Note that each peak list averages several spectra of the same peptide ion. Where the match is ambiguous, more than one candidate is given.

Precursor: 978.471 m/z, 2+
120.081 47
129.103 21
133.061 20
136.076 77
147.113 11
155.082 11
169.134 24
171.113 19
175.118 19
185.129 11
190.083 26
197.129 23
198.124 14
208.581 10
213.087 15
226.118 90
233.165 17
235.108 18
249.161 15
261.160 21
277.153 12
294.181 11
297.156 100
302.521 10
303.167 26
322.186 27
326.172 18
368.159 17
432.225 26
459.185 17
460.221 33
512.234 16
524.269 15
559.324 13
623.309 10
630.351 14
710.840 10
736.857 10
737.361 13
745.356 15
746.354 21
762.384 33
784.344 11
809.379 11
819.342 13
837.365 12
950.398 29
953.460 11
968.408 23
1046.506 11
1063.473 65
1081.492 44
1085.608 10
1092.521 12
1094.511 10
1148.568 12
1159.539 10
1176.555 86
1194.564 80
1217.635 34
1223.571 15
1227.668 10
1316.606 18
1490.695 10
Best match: EPIAEC[+57.0215]HMLLPQAYLGN
Confidence in the match: high
PTMs: carbamidomethylation on C6 | Elemental formula: C86H134N22O26S2 | Monoisotopic mass: 1954.9281 Da | From protein: Elongation factor 4 (lepA, P60785) | Residues the ladder does not order: E1-H7, P11-A13
Peak labels: 133.06 (y1), 136.08 (imm(Y)), 171.11 (int. LG), 185.13 (int. IA), 190.08 (y2), 198.12 (int. PQ-28), 226.12 (int. PQ), 235.11 (int. AY), 249.16 (int. YL-28), 277.15 (int. YL), 297.16 (int. PQA), 303.17 (y3), 322.19 (b3-18), 460.22 (int. PQAY), 736.86 (b13-18^2+), 737.36 (b13-17^2+), 745.36 (y7-17), 762.38 (y7), 819.34 (b7-18), 837.37 (b7), 950.40 (b8-18), 968.41 (b8), 1063.47 (b9-18), 1081.49 (b9), 1176.56 (b10-18), 1194.56 (b10), 1490.70 (b13)

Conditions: Species of origin: Escherichia coli. Precursors were fragmented using HCD.